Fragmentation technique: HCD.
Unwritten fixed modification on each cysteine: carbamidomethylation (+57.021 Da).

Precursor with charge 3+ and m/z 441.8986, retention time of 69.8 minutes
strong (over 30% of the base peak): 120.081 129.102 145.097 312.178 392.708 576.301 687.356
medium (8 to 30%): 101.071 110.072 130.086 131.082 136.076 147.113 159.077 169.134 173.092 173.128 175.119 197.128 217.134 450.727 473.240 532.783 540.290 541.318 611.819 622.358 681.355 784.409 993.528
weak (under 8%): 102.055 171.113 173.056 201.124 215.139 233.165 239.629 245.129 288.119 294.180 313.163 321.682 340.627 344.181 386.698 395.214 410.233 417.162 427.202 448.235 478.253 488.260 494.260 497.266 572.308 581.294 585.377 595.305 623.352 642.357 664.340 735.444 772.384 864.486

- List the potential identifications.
  1. TASAEEIKAFEK	secure

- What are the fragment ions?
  {"102.06": "imm. E", "120.08": "imm. F", "129.10": "y_1-H2O", "130.09": "y_1-NH3", "145.10": "a_2", "147.11": "y_1", "173.09": "b_2", "288.12": "int(SAE)", "417.16": "int(SAEE)", "488.26": "y_8-H2O++", "494.26": "y_4", "497.27": "y_8++", "532.78": "y_9++", "576.30": "y_10++", "611.82": "y_11++", "622.36": "y_5", "735.44": "y_6", "864.49": "y_7", "993.53": "y_8"}

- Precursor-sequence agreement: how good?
  Theoretical m/z = 441.8979, thus error = +1.6 ppm.

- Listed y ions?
  y1, y4, y5, y6, y7, y8, y9, y10 and y11.

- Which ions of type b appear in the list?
  b2.